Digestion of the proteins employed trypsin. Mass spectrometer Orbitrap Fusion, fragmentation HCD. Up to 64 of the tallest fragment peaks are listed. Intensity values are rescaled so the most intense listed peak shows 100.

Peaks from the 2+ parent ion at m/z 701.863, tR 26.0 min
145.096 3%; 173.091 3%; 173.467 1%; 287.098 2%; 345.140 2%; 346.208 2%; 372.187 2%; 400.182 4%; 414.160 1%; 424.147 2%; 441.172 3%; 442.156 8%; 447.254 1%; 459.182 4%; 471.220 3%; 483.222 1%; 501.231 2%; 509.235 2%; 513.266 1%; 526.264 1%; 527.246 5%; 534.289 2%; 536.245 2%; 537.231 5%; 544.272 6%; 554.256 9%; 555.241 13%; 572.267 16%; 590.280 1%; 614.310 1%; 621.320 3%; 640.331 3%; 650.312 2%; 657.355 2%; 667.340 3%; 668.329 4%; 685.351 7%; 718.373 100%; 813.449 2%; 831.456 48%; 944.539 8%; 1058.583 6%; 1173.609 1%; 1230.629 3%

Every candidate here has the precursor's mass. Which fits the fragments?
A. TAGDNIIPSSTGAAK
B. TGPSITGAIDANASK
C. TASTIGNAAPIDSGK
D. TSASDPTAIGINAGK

TAGDNIIPSSTGAAK, candidate A.

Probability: 99%
What each peak is:
a2	145.096
b2	173.091
int. GDN	287.098
b4	345.140
y4	346.208
int. GDNI	400.182
b5-H2O	441.172
b5-NH3	442.156
y5	447.254
b5	459.182
int. PSSTGA	501.231
y6	534.289
a6	544.272
b6-H2O	554.256
b6-NH3	555.241
b6	572.267
y7	621.320
a7	657.355
b7-H2O	667.340
b7-NH3	668.329
b7	685.351
y8	718.373
y9-H2O	813.449
y9	831.456
y10	944.539
y11	1058.583
y12	1173.609
y13	1230.629